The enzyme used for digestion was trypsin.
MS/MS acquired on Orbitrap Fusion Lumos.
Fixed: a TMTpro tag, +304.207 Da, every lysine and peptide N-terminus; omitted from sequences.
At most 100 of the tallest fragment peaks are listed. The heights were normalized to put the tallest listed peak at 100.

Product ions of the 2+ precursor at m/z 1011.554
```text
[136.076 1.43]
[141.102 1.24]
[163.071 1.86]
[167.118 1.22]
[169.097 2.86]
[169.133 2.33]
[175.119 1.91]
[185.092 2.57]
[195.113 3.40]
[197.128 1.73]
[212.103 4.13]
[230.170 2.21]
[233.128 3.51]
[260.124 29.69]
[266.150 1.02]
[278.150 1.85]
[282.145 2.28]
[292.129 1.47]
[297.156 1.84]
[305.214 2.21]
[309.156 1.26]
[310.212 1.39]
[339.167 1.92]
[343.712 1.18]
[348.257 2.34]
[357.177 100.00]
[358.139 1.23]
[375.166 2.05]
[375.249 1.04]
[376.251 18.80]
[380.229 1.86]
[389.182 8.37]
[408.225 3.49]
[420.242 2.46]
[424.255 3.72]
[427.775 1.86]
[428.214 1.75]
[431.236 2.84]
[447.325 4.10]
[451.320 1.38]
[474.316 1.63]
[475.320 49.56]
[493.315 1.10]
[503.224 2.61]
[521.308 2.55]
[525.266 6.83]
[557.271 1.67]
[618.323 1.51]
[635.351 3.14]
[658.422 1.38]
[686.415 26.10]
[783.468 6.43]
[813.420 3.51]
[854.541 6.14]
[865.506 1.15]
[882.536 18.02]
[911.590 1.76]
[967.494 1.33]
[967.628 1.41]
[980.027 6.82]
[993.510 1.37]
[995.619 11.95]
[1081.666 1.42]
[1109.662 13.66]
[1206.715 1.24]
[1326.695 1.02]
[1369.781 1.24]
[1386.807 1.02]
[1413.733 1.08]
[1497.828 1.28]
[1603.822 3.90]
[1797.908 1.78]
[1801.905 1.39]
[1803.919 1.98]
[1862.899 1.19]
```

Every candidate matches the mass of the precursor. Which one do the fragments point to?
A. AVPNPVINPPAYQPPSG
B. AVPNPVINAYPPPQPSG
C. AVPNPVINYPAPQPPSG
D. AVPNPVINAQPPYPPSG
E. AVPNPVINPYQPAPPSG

Option E, AVPNPVINPYQPAPPSG. Matched b and y ions by option: 11 for A, 9 for B, 11 for C, 10 for D and 15 for E.

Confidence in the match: very strong
Peak labels: 163.071 is y2; 260.124 is y3; 357.177 is y4; 428.214 is y5; 525.266 is y6; 376.251 is b1; 475.320 is b2; 686.415 is b4; 783.468 is b5; 882.536 is b6; 995.619 is b7; 1109.662 is b8; 1206.715 is b9; 1369.781 is b10; 1497.828 is b11; 339.167 is y4-18; 865.506 is b6-17; 348.257 is a1; 447.325 is a2; 658.422 is a4; 854.541 is a6; 967.628 is a7; 1081.666 is a8; 141.102 is int(PA-28); 167.118 is int(PP-28); 169.097 is int(PA); 169.133 is int(VP-28); 185.092 is int(PS); 195.113 is int(PP); 197.128 is int(VP); 212.103 is int(PN); 266.150 is int(PAP); 282.145 is int(PPS); 292.129 is int(YQ); 297.156 is int(QPA); 309.156 is int(PNP); 310.212 is int(PVI); 375.166 is int(NPY); 389.182 is int(PYQ); 408.225 is int(VPNP); 424.255 is int(NPVI); 503.224 is int(NPYQ); 521.308 is int(PNPVI); 557.271 is int(PYQPA); 635.351 is int(PNPVIN); 136.076 is Imm-Y; 305.214 is whole tag